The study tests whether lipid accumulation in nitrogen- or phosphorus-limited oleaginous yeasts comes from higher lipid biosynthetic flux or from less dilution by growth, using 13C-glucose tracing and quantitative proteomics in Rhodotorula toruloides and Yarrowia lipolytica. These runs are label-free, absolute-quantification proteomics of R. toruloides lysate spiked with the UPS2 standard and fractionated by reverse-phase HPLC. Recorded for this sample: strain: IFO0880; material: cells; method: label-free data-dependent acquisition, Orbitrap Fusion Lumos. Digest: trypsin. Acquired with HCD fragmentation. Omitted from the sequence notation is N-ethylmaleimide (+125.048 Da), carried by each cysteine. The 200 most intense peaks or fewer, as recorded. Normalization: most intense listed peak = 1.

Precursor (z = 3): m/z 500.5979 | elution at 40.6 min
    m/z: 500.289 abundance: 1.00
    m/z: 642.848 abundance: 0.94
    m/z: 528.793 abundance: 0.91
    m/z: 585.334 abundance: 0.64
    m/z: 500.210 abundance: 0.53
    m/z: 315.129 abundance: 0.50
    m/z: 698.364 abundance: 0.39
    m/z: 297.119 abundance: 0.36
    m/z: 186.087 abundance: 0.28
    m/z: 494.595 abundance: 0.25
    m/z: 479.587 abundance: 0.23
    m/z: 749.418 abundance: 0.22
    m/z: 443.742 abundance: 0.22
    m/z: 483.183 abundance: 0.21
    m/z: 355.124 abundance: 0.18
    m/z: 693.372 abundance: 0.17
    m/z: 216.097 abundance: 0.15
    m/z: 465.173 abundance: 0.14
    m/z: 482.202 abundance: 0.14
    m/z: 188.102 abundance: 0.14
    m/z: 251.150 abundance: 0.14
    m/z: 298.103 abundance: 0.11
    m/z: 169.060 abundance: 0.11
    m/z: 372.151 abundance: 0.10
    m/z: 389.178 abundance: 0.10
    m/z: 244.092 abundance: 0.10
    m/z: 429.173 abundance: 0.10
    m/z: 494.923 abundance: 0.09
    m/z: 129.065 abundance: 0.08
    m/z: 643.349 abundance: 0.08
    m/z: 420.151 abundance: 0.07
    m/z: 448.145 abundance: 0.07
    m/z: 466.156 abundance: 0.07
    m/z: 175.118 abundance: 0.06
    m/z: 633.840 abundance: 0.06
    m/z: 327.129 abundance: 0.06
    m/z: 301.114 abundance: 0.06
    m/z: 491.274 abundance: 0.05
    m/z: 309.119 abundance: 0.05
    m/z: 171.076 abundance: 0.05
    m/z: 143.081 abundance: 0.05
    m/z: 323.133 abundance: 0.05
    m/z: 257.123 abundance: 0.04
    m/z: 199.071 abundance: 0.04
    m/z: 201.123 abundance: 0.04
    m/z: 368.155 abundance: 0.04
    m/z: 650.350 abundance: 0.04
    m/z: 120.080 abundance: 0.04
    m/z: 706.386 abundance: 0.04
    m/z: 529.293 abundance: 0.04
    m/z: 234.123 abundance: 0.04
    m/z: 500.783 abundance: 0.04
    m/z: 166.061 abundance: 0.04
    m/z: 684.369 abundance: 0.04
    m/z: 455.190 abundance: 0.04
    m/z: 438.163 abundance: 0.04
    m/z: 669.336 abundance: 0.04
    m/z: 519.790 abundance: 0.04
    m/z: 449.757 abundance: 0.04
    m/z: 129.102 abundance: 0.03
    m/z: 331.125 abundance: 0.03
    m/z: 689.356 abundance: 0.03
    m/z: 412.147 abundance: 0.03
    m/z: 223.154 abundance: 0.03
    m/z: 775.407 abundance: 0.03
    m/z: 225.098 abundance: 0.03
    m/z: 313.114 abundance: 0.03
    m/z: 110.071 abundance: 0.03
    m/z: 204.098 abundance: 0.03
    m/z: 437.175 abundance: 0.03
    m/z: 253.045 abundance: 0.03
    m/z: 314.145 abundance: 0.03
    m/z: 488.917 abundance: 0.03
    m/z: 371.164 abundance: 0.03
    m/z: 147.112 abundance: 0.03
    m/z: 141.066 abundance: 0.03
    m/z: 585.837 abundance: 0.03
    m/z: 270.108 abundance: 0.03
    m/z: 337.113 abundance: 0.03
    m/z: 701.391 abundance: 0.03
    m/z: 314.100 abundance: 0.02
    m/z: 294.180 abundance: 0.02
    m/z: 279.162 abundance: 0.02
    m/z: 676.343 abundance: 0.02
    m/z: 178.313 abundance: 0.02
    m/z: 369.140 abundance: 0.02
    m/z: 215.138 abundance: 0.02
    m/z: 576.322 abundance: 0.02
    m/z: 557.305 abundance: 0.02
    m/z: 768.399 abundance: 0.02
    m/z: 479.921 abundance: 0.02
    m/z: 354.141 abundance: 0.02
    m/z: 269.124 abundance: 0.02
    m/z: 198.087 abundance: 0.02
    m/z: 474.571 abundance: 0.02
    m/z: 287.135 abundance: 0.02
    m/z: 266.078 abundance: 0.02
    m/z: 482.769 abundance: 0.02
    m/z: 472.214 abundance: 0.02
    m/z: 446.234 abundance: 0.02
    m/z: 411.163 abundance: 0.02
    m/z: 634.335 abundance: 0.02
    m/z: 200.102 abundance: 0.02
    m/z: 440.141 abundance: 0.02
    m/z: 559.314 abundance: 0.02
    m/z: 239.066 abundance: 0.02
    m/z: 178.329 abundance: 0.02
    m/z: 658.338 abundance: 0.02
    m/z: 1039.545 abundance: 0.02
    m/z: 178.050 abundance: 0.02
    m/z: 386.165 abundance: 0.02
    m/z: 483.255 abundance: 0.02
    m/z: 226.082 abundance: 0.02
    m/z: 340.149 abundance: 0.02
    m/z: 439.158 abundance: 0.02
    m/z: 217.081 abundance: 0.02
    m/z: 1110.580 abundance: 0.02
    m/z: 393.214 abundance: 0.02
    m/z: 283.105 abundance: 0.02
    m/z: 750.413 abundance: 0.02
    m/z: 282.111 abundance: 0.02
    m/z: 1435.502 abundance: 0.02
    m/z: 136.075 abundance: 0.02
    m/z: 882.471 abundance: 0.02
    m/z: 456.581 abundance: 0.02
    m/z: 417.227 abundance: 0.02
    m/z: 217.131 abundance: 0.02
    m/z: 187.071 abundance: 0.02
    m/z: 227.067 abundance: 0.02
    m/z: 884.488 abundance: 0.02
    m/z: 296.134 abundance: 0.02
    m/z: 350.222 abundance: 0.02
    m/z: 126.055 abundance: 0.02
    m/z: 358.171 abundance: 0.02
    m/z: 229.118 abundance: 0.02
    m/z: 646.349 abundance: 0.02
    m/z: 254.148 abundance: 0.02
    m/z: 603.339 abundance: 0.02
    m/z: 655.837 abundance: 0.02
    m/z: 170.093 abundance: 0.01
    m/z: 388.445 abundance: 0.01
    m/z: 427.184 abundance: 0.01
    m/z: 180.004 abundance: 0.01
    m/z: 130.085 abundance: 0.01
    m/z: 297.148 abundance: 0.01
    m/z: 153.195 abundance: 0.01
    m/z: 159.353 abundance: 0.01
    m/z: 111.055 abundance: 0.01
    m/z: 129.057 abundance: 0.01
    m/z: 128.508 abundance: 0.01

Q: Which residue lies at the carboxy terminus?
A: Arginine, R.

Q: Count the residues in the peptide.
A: The peptide is 13 residues long.

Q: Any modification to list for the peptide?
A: No, none to report.

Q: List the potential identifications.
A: NTDIGTIVERPER
Confidence: 99%

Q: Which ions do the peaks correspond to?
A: 175.118 (y1), 188.102 (a2), 198.087 (b2-H2O), 199.071 (b2-NH3), 201.123 (internal DI-CO), 215.138 (internal TI), 216.097 (b2), 217.081 (internal TD), 229.118 (internal DI), 279.162 (y4^2), 287.135 (y2-NH3), 313.114 (b3-H2O), 314.100 (b3-NH3), 331.125 (b3), 393.214 (y6^2), 427.184 (b4-NH3), 449.757 (y7^2), 491.274 (y8-H2O^2), 494.595 (p-H2O^3), 494.923 (p-NH3^3), 519.790 (y9-H2O^2), 528.793 (y9^2), 529.293 (y9^2 iso1), 585.334 (y10^2), 585.837 (y10^2 iso1), 633.840 (y11-H2O^2), 634.335 (y11-H2O^2 iso1), 642.848 (y11^2), 643.349 (y11^2 iso1), 669.336 (y5-NH3), 684.369 (y12-H2O^2), 693.372 (y12^2), 768.399 (y6-NH3), 1039.545 (y9-NH3)

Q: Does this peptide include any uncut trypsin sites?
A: Zero missed sites.

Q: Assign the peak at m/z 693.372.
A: At m/z 693.372: y12^2, corresponding to the last 12 residues (TDIGTIVERPER), charge 2+.

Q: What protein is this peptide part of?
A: Histone deacetylase domain-domain containing protein (AAT19DRAFT_12362, A0A2T0AG33, Rhodotorula toruloides), residues 109 to 121 (not unique: other genes encoding it, 2).